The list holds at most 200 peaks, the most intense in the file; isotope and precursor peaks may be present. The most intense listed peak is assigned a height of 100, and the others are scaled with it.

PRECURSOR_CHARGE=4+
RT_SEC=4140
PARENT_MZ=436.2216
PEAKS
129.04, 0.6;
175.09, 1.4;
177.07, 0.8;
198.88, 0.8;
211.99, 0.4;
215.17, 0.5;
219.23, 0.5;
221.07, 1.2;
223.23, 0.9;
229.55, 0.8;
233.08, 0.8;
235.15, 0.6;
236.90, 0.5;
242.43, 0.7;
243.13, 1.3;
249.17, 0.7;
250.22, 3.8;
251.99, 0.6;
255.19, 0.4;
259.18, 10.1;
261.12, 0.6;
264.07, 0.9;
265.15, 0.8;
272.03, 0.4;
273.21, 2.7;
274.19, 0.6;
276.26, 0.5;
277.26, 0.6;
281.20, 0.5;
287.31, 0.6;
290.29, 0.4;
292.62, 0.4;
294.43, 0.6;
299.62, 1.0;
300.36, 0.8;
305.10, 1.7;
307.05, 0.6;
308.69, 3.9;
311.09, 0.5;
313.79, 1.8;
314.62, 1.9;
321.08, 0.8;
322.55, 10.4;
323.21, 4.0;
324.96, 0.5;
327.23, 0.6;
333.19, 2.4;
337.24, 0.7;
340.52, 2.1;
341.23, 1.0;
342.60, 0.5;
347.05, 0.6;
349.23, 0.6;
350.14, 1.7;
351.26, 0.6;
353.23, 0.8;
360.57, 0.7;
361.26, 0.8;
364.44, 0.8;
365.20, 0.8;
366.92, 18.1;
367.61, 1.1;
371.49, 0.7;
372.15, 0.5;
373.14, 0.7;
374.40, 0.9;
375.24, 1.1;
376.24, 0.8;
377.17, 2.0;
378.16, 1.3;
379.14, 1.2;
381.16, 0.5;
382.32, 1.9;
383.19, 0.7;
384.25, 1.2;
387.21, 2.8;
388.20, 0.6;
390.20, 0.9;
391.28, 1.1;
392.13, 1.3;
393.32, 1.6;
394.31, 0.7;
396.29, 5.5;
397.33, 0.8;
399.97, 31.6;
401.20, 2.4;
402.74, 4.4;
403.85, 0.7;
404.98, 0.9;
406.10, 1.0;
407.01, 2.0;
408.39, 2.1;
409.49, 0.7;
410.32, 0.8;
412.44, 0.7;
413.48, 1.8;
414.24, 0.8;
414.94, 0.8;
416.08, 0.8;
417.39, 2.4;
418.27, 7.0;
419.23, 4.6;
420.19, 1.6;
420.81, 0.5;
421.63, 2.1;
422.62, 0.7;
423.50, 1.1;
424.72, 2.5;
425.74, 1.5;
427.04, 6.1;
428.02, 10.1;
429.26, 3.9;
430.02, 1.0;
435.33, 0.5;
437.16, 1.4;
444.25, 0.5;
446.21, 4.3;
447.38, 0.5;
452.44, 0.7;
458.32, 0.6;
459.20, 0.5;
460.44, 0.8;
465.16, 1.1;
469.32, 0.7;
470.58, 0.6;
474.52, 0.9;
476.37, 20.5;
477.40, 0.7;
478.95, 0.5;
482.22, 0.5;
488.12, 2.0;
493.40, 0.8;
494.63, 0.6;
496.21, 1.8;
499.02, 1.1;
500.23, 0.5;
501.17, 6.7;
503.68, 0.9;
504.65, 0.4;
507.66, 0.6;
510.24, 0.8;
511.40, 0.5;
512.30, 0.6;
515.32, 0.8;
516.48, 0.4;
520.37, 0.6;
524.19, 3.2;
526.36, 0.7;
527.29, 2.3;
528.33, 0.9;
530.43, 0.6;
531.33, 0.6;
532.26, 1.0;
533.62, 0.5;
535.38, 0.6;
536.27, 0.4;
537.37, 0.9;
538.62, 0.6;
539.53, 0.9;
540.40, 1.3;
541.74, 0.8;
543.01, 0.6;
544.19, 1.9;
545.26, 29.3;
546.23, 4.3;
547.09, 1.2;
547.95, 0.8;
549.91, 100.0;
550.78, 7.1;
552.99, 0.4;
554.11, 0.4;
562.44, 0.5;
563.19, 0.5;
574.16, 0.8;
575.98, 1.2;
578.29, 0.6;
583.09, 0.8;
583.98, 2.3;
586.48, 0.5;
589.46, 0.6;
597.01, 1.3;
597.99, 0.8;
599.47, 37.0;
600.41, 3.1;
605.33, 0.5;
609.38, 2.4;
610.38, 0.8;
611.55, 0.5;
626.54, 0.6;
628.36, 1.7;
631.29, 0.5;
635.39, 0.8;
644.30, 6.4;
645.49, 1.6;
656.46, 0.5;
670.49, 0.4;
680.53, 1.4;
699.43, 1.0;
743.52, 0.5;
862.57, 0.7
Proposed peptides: {"DKDSVVFFNFRPDR": "very strong, 99%"}
Chemical formula: C79H116N22O23
Bonds covered: 6 of 13
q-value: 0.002
Species: Butyrivibrio fibrisolvens
Order taken from the database: D1-S4, N9-R11, P12-R14
Assignments: 549.91 = y8^2; 599.47 = y9^2; 399.97 = y9^3; 545.26 = b5; 476.37 = y7^2; 366.92 = y8^3; 322.55 = b6^2; 428.02 = b4-H2O; 644.30 = b6; 396.29 = b7^2; 402.74 = y6^2; 446.21 = b4; 546.23 = b5 M+1; 387.21 = y3; 645.49 = b6 M+1; 388.20 = y3 M+1; 447.38 = b4 M+1

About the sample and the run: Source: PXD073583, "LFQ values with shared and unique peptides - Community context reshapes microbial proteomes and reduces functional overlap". Recorded for this sample: medium: YCFA medium. Protein digestion was performed with trypsin. Fragmentation | CID. Expect fragment mass errors of up to 0.5 m/z.